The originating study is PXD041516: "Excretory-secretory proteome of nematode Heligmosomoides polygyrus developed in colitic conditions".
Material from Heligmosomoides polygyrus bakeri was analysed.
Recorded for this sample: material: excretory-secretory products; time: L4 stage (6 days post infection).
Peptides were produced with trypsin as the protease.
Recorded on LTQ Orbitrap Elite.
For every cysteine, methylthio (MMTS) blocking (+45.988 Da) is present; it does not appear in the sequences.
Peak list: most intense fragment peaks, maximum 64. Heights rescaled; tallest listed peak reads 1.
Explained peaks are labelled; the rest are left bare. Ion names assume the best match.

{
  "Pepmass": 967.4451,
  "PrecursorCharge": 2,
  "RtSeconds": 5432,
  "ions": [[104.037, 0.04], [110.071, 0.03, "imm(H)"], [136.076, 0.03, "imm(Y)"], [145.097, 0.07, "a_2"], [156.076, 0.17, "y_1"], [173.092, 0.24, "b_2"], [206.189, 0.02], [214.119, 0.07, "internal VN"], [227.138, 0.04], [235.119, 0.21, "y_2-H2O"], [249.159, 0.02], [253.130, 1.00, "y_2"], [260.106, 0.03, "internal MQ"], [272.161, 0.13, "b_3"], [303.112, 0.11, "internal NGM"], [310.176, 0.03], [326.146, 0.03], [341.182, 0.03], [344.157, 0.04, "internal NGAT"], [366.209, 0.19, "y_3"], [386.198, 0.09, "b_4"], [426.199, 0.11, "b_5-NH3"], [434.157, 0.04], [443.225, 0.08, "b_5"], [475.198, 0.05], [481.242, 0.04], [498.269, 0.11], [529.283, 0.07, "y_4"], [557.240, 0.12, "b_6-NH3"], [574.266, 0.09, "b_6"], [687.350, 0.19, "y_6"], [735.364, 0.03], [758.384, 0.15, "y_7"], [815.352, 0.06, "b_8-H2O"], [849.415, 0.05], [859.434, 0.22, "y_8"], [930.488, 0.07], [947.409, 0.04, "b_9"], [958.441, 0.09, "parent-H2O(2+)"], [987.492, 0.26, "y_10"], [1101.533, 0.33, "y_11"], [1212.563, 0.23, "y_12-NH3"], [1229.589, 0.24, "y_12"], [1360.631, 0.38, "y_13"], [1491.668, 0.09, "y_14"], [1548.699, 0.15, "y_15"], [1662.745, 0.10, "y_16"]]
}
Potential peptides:
1) TAVNGMMQNGATAGTYLPH, probability 0.99
Molecular formula: C81H128N24O27S2; Calculated monoisotopic mass: 1932.8822 Da; Matched intensity: 90%; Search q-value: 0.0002; Observed mass: 1932.876 Da; Specificity: one end was not made by the enzyme; Stretches of unproven order: T1-A2, G10-A11, G14-T15